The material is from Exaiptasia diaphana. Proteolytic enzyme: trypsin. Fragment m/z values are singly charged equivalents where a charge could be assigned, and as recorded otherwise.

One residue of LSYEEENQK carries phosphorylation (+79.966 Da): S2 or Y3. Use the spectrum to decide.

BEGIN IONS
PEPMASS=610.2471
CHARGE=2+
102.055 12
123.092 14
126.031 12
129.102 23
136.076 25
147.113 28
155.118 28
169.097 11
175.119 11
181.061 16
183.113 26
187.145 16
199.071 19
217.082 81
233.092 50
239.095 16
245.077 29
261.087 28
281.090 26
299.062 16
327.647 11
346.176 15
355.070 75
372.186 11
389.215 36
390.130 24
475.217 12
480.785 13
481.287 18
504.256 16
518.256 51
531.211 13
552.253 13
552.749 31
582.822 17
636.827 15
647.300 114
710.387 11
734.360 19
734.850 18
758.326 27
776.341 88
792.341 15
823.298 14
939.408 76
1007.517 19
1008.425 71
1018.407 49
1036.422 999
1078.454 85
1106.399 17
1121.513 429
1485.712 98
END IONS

Evidence: b2 at 281.090 and y7 at 939.408. Fits S2. Does not fit Y3. The modification is on S2: LS(ph)YEEENQK.

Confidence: 99%
Peak annotations:
- 647.30: y5
- 776.34: y6
- 939.41: y7
- 1008.43: y8-98
- 518.26: y4
- 389.22: y3
- 147.11: y1
- 758.33: y6-18
- 281.09: b2
- 183.11: b2-98
- 136.08: imm. Y
- 129.10: y1-18
- 1106.40: y8
- 346.18: b3-98
- 475.22: b4-98
- 102.06: imm. E
- 372.19: y3-17